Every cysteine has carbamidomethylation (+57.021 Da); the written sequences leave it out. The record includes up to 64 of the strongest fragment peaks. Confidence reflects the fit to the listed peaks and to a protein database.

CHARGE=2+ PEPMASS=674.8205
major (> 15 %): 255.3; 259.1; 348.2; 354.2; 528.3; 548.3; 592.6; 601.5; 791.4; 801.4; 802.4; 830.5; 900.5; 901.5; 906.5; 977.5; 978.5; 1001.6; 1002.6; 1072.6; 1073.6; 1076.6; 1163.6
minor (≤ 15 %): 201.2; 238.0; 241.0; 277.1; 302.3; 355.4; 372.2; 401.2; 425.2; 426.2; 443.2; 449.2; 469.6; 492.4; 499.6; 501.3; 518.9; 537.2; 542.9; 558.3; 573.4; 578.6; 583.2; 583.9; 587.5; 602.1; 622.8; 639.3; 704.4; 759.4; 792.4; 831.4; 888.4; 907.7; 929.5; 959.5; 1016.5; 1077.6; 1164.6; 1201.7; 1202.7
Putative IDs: {"NASVADSRVTAEE": "99%"}
Modifications: none | Theoretical neutral mass: 1347.6266 Da | Error: -0.1 ppm | Explained intensity: 75% | Source protein: HMG box-containing protein C28F2.11 (SPBC28F2.11, Q9USU7) | Taxon: Schizosaccharomyces pombe | Observed mass: 1347.626 Da
Labelled peaks: 977.5 y9, 1001.6 b10, 1072.6 b11, 601.5 b12^2, 900.5 b9, 906.5 y8, 1163.6 y11, 1076.6 y10, 791.4 y7, 978.5 y9+i, 354.2 b4-18, 1002.6 b10+i, 801.4 b8, 1073.6 b11+i, 901.5 b9+i, 348.2 y3, 548.3 y5, 802.4 b8+i, 449.2 y4, 1164.6 y11+i, 1077.6 y10+i, 704.4 y6, 907.7 y8+i, 959.5 y9-18, 558.3 b6, 792.4 y7+i, 1201.7 b12, 277.1 y2, 443.2 b5, 573.4 y11-18^2, 426.2 b5-17, 425.2 b5-18, 401.2 b8^2, 501.3 b10^2, 372.2 b4, 888.4 y8-18, 1202.7 b12+i

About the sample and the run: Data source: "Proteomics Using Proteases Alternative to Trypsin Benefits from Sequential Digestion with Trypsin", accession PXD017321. Species of origin: Schizosaccharomyces pombe OY26. Experimental condition: strain: oy26; material: whole cell lysate; extract: in-gel digest with GluC. Proteolysis: Glu-C. Spectra from LTQ Orbitrap Elite, fragmentation method CID. Expect fragment mass errors of up to 0.5 m/z.